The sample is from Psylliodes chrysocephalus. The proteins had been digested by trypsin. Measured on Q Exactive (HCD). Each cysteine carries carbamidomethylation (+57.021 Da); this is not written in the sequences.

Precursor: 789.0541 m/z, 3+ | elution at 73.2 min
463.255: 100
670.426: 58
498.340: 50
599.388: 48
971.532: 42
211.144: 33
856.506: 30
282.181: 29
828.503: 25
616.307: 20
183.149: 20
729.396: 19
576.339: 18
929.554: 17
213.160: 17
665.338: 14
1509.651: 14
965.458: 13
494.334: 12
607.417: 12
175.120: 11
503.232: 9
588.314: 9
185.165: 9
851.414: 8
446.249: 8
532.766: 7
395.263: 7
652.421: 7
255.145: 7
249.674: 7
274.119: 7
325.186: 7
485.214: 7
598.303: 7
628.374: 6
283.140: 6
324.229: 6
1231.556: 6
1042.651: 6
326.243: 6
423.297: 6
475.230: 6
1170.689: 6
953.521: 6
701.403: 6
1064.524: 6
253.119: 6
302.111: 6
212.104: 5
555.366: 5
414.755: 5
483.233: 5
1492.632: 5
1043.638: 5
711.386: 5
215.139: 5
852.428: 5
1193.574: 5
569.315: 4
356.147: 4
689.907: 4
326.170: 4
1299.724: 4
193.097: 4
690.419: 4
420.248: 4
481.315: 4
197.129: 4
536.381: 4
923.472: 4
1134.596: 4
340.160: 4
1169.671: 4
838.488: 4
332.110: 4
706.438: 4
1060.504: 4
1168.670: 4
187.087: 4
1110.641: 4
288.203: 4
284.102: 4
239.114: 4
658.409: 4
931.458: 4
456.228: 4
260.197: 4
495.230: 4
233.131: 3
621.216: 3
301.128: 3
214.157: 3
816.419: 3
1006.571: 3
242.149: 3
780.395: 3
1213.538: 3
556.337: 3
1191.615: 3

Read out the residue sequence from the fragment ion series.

At charge 3+, a precursor m/z of 789.0541 gives a neutral mass of 2364.140 Da.

y series, read from the C-terminus, starting from water plus a proton (19.018):
y1 175.120: +156.102 = R
y2 288.203: +113.083 = L/I
y4 498.340: +210.137 = a gap (could be L/I + P, in either order)
y5 599.388: +101.048 = T
y6 670.426: +71.038 = A
y7 856.506: +186.080 = W
y8 971.532: +115.026 = D
y9 1134.596: +163.064 = Y
y10 1191.615: +57.019 = G
Step from the last y ion to MH+: 1173.53 = an unassigned stretch

Series: b; read from: N-terminus; start: a proton (1.007):
b(n) 212.104: +211.097 = a gap (could be N + P, in either order)
b(n) 283.140: +71.036 = A
b(n) 340.160: +57.020 = G
b(n) 503.232: +163.072 = Y
b(n) 616.307: +113.075 = L/I
b(n) 729.396: +113.089 = L/I
b(n) 816.419: +87.023 = S
b(n) 931.458: +115.039 = D
b(n) 1060.504: +129.046 = E
b(n) 1231.556: +171.052 = a gap (could be G + N, in either order)
b(n) 1509.651: +278.095 = a gap (could be D + Y, or F + M, or M + M(+15.99), in either order)

Across the two ladders, b 1060.504 to the complement of y 1191.615: 114.04 = N

What the steps support is (211.097 Da)AGYLLSDENGYDWAT(210.137 Da)LR; they leave the rest open. L stands for leucine or isoleucine, which have the same mass.

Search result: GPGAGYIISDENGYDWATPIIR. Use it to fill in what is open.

The gap of 211.097 is GPG, calculated 211.096.
The gap of 210.137 is PI, calculated 210.137.
Whole peptide: calculated 2364.139 Da, measured 2364.140.

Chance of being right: 0.99
Peak identities: [(175.12, "y1"), (288.20, "y2"), (498.34, "y4"), (249.67, "y4^2"), (599.39, "y5"), (670.43, "y6"), (856.51, "y7"), (971.53, "y8"), (1134.60, "y9"), (1191.62, "y10"), (212.10, "b3"), (283.14, "b4"), (340.16, "b5"), (503.23, "b6"), (616.31, "b7"), (729.40, "b8"), (816.42, "b9"), (931.46, "b10"), (1060.50, "b11"), (1231.56, "b13"), (1509.65, "b15"), (481.32, "y4-NH3"), (652.42, "y6-H2O"), (838.49, "y7-H2O"), (420.25, "y7-NH3^2"), (953.52, "y8-H2O"), (485.21, "b6-H2O"), (598.30, "b7-H2O"), (711.39, "b8-H2O"), (1213.54, "b13-H2O"), (1492.63, "b15-NH3"), (255.15, "a4"), (475.23, "a6"), (588.31, "a7"), (701.40, "a8"), (183.15, "internal PI-CO"), (211.14, "internal PI"), (324.23, "internal PII"), (332.11, "internal SDE")]